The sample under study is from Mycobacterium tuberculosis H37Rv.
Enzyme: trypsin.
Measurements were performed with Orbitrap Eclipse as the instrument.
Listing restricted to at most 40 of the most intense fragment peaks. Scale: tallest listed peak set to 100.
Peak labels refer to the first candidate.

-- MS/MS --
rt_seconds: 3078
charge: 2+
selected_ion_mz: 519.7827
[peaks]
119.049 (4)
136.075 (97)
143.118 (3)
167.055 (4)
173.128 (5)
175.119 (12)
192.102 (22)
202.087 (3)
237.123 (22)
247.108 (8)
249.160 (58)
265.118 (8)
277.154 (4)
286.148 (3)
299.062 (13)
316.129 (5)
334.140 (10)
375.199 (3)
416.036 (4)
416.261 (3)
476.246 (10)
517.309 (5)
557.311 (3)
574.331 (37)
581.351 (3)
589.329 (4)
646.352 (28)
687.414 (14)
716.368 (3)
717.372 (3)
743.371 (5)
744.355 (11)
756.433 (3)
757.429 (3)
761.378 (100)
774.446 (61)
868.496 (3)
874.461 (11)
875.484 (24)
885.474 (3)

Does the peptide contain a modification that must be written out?
None to report.

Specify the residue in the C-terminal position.
Residue: arginine (R).

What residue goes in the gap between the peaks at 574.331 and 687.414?
It works out to 113.083, which fits leucine or isoleucine (L/I) (residue mass 113.084).

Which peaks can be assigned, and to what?
175.12 -> y1, 416.26 -> y3, 517.31 -> y4, 574.33 -> y5, 687.41 -> y6, 774.45 -> y7, 265.12 -> b2, 286.15 -> y2-NH3, 756.43 -> y7-H2O, 247.11 -> b2-H2O, 334.14 -> b3-H2O, 237.12 -> a2, 136.08 -> Y immonium

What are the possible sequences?
#1 YTSLGTLQR (firm)

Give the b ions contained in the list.
b2.

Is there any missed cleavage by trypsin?
None present.

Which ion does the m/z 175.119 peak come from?
The identity of the m/z 175.119 peak is y1: the last residue (R), charge 1+.